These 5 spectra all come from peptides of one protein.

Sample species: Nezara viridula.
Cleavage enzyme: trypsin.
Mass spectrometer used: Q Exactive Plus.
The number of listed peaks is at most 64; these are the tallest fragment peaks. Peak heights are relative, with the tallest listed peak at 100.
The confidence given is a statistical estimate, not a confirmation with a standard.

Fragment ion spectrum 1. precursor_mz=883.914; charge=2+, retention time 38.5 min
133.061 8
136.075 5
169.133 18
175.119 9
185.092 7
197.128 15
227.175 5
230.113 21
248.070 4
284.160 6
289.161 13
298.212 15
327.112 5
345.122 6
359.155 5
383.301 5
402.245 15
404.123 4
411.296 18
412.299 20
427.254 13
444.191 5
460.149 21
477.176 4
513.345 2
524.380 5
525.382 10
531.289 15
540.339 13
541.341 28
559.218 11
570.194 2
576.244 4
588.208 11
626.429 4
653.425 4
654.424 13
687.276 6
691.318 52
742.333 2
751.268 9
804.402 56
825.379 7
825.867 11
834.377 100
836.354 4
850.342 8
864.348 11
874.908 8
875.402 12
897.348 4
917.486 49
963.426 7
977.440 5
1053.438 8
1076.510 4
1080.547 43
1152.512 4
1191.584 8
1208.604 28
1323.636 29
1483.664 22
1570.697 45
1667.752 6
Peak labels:
m/z 834.377: y13++
m/z 804.402: y6
m/z 691.318: y5
m/z 917.486: y7
m/z 1570.697: y12
m/z 1080.547: y8
m/z 1323.636: y10
m/z 1208.604: y9
m/z 1483.664: y11
m/z 460.149: int. PSC[Carbamidomethyl]D
m/z 169.133: a2
m/z 531.289: y4
m/z 402.245: y3
m/z 197.128: b2
m/z 289.161: y2
m/z 875.402: parent-NH3++
m/z 559.218: b5
m/z 588.208: int. PSC[Carbamidomethyl]DQ
m/z 825.867: y13-NH3++
m/z 175.119: y1
m/z 751.268: int. PSC[Carbamidomethyl]DQY
m/z 874.908: parent-H2O++
m/z 1191.584: y9-NH3
m/z 850.342: b7
m/z 825.379: y13-H2O++
m/z 185.092: int. PS
m/z 963.426: b8
m/z 687.276: b6
m/z 1667.752: y13
m/z 345.122: int. PSC[Carbamidomethyl]
m/z 284.160: b3
m/z 136.075: imm. Y
m/z 444.191: b4
m/z 327.112: int. PSC[Carbamidomethyl]-H2O
m/z 227.175: int. LL
m/z 248.070: int. SC[Carbamidomethyl]
m/z 404.123: int. C[Carbamidomethyl]DQ
m/z 1076.510: b9
m/z 742.333: y11++
Proposed peptides:
- VPSC[Carbamidomethyl]DQYLLC[Carbamidomethyl]ELNR [firm, 99%]

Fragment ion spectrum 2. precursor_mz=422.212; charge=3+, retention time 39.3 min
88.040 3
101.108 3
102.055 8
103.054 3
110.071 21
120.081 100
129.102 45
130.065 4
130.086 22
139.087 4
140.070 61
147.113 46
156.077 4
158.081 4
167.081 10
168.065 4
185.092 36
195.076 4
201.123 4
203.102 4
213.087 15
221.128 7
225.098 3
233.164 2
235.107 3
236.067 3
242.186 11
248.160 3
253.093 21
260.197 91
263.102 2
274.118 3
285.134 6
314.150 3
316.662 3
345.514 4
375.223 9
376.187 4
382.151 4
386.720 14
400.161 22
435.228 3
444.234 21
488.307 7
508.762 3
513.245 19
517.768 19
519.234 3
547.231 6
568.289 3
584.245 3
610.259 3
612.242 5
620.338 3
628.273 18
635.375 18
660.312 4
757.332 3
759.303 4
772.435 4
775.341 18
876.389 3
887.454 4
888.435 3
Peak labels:
m/z 120.081: imm. F
m/z 260.197: y2
m/z 147.113: y1
m/z 129.102: y1-H2O
m/z 130.086: y1-NH3
m/z 400.161: int. FDH
m/z 253.093: int. DH
m/z 110.071: imm. H
m/z 444.234: y7++
m/z 517.768: y8++
m/z 513.245: int. DHFL
m/z 635.375: y5
m/z 213.087: b2-H2O
m/z 386.720: y6++
m/z 242.186: y2-H2O
m/z 375.223: y3
m/z 102.055: a1
m/z 488.307: y4
m/z 285.134: int. HF
m/z 547.231: int. FDHF
m/z 612.242: b5-H2O
m/z 759.303: b6-H2O
m/z 376.187: int. FLD
m/z 772.435: y6
m/z 345.514: y8+++
m/z 203.102: a2
m/z 887.454: y7
m/z 508.762: y8-H2O++
m/z 225.098: int. DH-CO
m/z 435.228: y7-H2O++
m/z 568.289: y9++
m/z 101.108: imm. K
m/z 88.040: imm. D
m/z 235.107: int. FD-CO
m/z 263.102: int. FD
Proposed peptides:
- ETFDHFLDLK [firm, 99%]

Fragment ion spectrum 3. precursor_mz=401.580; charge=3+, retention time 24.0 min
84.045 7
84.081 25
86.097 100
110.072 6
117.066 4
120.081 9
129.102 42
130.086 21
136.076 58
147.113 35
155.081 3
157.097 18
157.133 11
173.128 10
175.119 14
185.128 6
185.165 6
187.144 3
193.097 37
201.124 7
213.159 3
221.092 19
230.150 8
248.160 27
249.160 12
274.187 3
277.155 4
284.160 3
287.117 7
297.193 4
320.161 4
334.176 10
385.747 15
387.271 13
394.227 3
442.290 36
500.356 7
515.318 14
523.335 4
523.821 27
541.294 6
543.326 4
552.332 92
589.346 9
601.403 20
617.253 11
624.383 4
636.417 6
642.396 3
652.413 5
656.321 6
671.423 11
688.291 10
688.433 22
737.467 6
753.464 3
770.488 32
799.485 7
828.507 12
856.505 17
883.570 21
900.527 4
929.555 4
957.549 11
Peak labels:
m/z 86.097: imm. L/I
m/z 552.332: y10++
m/z 136.076: imm. Y
m/z 129.102: a2
m/z 193.097: int. GY-CO
m/z 442.290: y8++
m/z 147.113: y1
m/z 770.488: y7
m/z 248.160: y2
m/z 523.821: y9++
m/z 84.081: imm. K-NH3
m/z 130.086: y1-NH3
m/z 883.570: y8
m/z 221.092: int. GY
m/z 157.097: b2
m/z 385.747: y7++
m/z 515.318: y5
m/z 249.160: y5-H2O++
m/z 671.423: y6
m/z 334.176: int. GYL
m/z 230.150: y2-H2O
m/z 201.124: y4-NH3++
m/z 185.165: int. LV-CO
m/z 543.326: y10-H2O++
m/z 277.155: int. YL
m/z 320.161: b3
m/z 213.159: int. LV
m/z 155.081: int. PG
m/z 753.464: y7-NH3
Proposed peptides:
- VGYLVRPGITK [firm, 99%]

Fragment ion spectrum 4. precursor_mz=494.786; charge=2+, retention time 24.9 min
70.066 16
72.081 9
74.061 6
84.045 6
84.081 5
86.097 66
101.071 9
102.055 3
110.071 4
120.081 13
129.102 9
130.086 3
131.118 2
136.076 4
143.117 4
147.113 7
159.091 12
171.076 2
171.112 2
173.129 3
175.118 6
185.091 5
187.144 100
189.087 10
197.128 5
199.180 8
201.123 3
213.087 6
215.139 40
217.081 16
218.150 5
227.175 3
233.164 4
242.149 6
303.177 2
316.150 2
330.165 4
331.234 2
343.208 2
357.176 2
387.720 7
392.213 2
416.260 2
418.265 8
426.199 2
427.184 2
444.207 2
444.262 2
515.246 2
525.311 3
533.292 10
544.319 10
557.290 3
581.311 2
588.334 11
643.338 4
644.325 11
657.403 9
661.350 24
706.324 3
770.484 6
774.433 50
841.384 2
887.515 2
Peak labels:
m/z 187.144: a2
m/z 86.097: imm. L/I
m/z 774.433: y7
m/z 215.139: b2
m/z 661.350: y6
m/z 644.325: y6-NH3
m/z 533.292: y5
m/z 101.071: imm. Q
m/z 129.102: y1-H2O
m/z 418.265: y4
m/z 199.180: int. LI-CO
m/z 147.113: y1
m/z 387.720: y7++
m/z 74.061: a1
m/z 242.149: int. IQ
m/z 84.045: imm. Q-NH3
m/z 218.150: y2
m/z 197.128: b2-H2O
m/z 84.081: imm. K-NH3
m/z 643.338: y6-H2O
m/z 201.123: y2-NH3
m/z 130.086: y1-NH3
m/z 227.175: int. LI
m/z 444.207: int. IQDS
m/z 331.234: y3
m/z 357.176: int. IQD
m/z 316.150: int. DSL
m/z 444.262: y8++
m/z 887.515: y8
Proposed peptides:
- TLIQDSLAK [firm, 99%]

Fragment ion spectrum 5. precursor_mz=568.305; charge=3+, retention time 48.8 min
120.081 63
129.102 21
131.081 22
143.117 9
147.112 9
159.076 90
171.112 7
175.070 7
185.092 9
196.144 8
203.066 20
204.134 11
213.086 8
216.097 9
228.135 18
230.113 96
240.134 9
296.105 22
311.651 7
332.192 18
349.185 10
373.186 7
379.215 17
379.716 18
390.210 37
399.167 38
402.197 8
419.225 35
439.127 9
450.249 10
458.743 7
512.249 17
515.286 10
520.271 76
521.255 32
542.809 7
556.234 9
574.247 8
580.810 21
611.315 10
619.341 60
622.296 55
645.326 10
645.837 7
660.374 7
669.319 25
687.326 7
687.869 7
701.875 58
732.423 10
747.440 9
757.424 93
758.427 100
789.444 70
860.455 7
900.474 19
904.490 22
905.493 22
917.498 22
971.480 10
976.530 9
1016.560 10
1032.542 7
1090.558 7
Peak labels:
m/z 520.271: y6
m/z 789.444: y9
m/z 619.341: y7
m/z 419.225: y5
m/z 669.319: b8-H2O
m/z 917.498: y10
m/z 129.102: y1-H2O
m/z 203.066: b2
m/z 900.474: y10-NH3
m/z 332.192: y4
m/z 228.135: int. GGL
m/z 204.134: y2
m/z 732.423: y8
m/z 971.480: b11
m/z 450.249: y10-H2O++
m/z 556.234: b7-H2O
m/z 147.112: y1
m/z 216.097: int. SGA
m/z 402.197: y5-NH3
m/z 574.247: b7
m/z 175.070: a2
m/z 687.326: b8
Proposed peptides:
- SDGGLGSIVQGLVTSGAGK [firm, 99%]
Probable co-eluting peptide: TGAFPWDLVK [z=2] - b2 159.076, b3 230.113, y5 660.374, y6 757.424, y7 904.490, y9 1032.542

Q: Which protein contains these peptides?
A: Neuropeptide (NEZAVI_LOCUS13199, A0A9P0MRU4).

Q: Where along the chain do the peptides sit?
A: TLIQDSLAK (29-37), SDGGLGSIVQGLVTSGAGK (38-56), ETFDHFLDLK (172-181), VPSCDQYLLCELNR (335-348), VGYLVRPGITK (353-363).

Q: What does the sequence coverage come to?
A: The sequence coverage is 63 of 421 residues, equal to 15%.